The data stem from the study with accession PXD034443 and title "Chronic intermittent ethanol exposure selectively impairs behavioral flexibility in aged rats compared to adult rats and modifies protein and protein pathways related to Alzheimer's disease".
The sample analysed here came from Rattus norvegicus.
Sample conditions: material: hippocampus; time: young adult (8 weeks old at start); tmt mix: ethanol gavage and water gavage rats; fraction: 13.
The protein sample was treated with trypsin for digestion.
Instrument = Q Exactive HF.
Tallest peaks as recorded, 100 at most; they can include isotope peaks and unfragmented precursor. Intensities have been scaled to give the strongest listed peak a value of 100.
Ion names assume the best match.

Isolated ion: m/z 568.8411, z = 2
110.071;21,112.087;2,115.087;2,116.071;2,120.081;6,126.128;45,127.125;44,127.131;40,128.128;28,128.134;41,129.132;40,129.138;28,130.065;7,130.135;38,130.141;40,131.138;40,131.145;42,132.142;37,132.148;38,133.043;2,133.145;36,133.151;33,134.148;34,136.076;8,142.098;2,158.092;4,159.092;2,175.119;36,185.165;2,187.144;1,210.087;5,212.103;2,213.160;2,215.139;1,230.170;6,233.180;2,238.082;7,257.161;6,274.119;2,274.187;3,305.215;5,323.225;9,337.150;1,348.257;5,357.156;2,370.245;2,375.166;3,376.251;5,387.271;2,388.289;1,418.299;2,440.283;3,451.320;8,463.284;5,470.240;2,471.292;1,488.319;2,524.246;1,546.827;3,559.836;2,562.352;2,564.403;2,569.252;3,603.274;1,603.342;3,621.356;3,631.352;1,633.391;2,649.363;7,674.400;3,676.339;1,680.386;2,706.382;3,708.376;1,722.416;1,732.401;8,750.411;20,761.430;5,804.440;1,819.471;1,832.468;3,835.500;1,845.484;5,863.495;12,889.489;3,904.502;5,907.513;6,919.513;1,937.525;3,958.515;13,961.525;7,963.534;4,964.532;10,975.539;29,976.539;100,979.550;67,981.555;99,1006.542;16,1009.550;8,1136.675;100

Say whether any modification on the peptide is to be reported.
Yes, it is modified: a TMTpro tag on the N-terminus.

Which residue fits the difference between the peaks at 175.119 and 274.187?
Observed difference: 99.068. Matching residue: valine (V). Residue mass: 99.068.

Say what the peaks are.
175.119 = y1, 274.187 = y2, 387.271 = y3, 488.319 = y4, 674.400 = y5, 761.430 = y6, 376.251 = b1, 463.284 = b2, 649.363 = b3, 750.411 = b4, 863.495 = b5, 158.092 = y1-NH3, 257.161 = y2-NH3, 370.245 = y3-NH3, 471.292 = y4-NH3, 631.352 = b3-H2O, 732.401 = b4-H2O, 845.484 = b5-H2O, 348.257 = a1, 722.416 = a4, 835.500 = a5, 559.836 = parent-H2O^2, 1136.675 = parent, 112.087 = imm R-NH3, 159.092 = imm W, 305.215 = whole tag, 126.128 = reporter ion, 127.125 = reporter ion, 127.131 = reporter ion, 128.128 = reporter ion, 128.134 = reporter ion, 129.132 = reporter ion, 129.138 = reporter ion, 130.135 = reporter ion, 130.141 = reporter ion, 131.138 = reporter ion, 131.145 = reporter ion, 132.142 = reporter ion, 132.148 = reporter ion, 133.145 = reporter ion, 133.151 = reporter ion, 134.148 = reporter ion

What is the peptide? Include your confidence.
* [+304.2071]-ASWTLVR: confident, 99%

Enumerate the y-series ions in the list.
y1, y2, y3, y4, y5 and y6.